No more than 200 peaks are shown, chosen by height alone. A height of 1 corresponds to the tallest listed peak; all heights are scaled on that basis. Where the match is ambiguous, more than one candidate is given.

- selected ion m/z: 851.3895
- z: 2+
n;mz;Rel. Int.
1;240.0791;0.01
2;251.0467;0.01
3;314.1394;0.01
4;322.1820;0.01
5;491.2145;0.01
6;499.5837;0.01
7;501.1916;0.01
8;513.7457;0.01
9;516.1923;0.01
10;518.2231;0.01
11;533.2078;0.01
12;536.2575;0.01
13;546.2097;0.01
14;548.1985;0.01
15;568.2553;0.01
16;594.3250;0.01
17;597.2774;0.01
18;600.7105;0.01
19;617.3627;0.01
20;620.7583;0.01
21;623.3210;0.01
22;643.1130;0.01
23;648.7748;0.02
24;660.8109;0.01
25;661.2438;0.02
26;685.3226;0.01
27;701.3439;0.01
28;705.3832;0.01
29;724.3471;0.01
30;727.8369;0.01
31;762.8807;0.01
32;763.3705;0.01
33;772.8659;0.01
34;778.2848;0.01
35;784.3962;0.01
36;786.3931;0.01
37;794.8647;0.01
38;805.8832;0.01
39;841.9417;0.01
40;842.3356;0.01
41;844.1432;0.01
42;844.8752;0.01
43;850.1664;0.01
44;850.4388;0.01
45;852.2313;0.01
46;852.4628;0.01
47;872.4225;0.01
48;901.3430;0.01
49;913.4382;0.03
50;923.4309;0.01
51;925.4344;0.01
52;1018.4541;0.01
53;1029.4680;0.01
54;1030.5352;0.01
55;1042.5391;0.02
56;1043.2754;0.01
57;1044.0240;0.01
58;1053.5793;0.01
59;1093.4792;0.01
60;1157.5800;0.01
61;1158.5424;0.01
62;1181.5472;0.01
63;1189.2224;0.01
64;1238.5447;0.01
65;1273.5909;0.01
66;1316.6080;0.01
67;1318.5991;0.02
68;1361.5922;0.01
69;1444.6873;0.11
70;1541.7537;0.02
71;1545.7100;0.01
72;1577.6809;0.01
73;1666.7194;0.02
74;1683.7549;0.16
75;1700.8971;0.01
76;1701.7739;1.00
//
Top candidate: C[Carbamidomethyl]PKC[Carbamidomethyl]DKEVYFAER - 99%
Molecular formula: C73H112N20O23S2 | Mass error: -0.4 ppm | Cleavages seen: 8 of 12 | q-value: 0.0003 | Species: Mus musculus | Precursor neutral mass: 1700.764 Da | Order taken from the database: Y9-R13
Peak assignments: 685.3226 [y(5)]; 784.3962 [y(6)]; 913.4382 [y(7)]; 1316.6080 [y(10)]; 1444.6873 [y(11)]; 1541.7537 [y(12)]; 546.2097 [b(4)]; 661.2438 [b(5)]; 240.0791 [b(2)-H2O]; 901.3430 [b(7)-NH3]; 518.2231 [a(4)]; 1701.7739 [p]

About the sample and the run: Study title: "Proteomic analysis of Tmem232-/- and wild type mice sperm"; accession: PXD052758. Material from Mus musculus was analysed. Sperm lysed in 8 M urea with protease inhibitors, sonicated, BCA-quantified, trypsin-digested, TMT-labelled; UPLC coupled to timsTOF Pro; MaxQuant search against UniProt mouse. The sample: material: sperm from caudal epididymis; time: 8 weeks old; multiplexed genotypes: Tmem232 knockout and wild type. Proteins were proteolysed with trypsin. Note that the instrument was timsTOF Pro. Where isotope peaks gave a fragment's charge, it was converted to its singly charged m/z.